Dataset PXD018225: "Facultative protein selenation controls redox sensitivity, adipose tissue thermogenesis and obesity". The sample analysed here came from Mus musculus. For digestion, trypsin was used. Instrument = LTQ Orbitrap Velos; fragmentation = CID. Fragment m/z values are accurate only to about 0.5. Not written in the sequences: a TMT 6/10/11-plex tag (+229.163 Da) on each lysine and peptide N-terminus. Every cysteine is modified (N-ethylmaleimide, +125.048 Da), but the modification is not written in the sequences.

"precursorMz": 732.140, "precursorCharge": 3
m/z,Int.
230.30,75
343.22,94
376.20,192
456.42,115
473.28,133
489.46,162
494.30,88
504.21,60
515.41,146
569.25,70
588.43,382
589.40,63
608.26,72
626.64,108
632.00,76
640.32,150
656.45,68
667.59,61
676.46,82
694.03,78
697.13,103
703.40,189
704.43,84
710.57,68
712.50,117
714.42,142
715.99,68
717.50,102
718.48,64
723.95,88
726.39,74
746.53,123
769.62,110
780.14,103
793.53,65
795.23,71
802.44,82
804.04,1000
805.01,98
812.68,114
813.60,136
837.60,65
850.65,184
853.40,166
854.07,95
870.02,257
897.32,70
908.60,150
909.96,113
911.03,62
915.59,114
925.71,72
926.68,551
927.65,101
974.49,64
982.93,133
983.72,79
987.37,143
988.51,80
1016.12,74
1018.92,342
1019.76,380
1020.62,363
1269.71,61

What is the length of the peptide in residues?
It contains 15 residues.

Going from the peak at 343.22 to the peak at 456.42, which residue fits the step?
The observed gap, 113.20, agrees with the residue mass of leucine or isoleucine (L/I), 113.08.

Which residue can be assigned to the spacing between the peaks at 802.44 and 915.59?
The gap amounts to 113.15; the matching residue is leucine or isoleucine (L/I) at residue mass 113.08.

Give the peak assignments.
{"376.20": "y1", "489.46": "y2", "588.43": "y3", "703.40": "y4", "802.44": "y5", "915.59": "y6", "1269.71": "y9", "813.60": "y12^2+", "870.02": "y13^2+", "926.68": "y14^2+", "343.22": "b1", "456.42": "b2", "569.25": "b3", "656.45": "b4", "769.62": "b5", "925.71": "b6", "640.32": "b9^2+", "697.13": "b10^2+", "746.53": "b11^2+", "804.04": "b12^2+", "853.40": "b13^2+", "909.96": "b14^2+", "908.60": "b6-NH3", "726.39": "p-H2O^3+", "589.40": "y3 isotope", "704.43": "y4 isotope"}

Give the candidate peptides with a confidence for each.
#1 ILISLRPQELVDVIK (high)